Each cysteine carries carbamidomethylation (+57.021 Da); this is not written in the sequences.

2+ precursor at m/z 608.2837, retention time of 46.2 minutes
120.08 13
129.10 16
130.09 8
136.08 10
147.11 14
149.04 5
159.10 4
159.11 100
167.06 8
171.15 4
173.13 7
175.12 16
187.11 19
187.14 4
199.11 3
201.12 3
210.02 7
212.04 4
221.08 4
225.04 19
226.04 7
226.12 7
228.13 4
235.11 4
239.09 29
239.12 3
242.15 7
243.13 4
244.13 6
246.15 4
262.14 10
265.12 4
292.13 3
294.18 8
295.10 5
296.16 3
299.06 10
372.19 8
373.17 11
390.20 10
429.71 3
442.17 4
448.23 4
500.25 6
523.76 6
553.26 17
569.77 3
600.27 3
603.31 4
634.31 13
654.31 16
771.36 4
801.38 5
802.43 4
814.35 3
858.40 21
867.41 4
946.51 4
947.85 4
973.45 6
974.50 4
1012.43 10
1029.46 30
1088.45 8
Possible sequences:
#1 SVGNGFTYQDK [very high, 99%]
Modified residues: none
Formula: C53H78N14O19
Precursor mass error: -3.2 ppm
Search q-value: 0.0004
Assignments: 120.08: imm(F); 129.10: y1-H2O; 130.09: y1-NH3; 136.08: imm(Y); 147.11: y1; 159.11: a2; 187.11: b2; 226.12: b3-H2O; 244.13: b3; 262.14: y2; 265.12: int TY; 292.13: int YQ; 372.19: y3-H2O; 373.17: y3-NH3; 390.20: y3; 429.71: y7++; 553.26: y4; 654.31: y5; 801.38: y6; 858.40: y7; 1012.43: y9-NH3; 1029.46: y9

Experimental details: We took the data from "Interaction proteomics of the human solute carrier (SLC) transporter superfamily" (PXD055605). The sample material stems from Homo sapiens. The sample: strain: HEK 293 Jump In T-REx; material: cells; genotype: overexpression of strep-HA-tagged SLC15A3; treatment: doxycycline induction; dose: 1 µg/mL doxycycline; time: 24 h induction; medium: high-glucose DMEM with 10% FBS; extract: StrepTactin affinity purification. Enzymatic digestion was performed using trypsin. The instrument was Q Exactive, and the fragmentation method was HCD.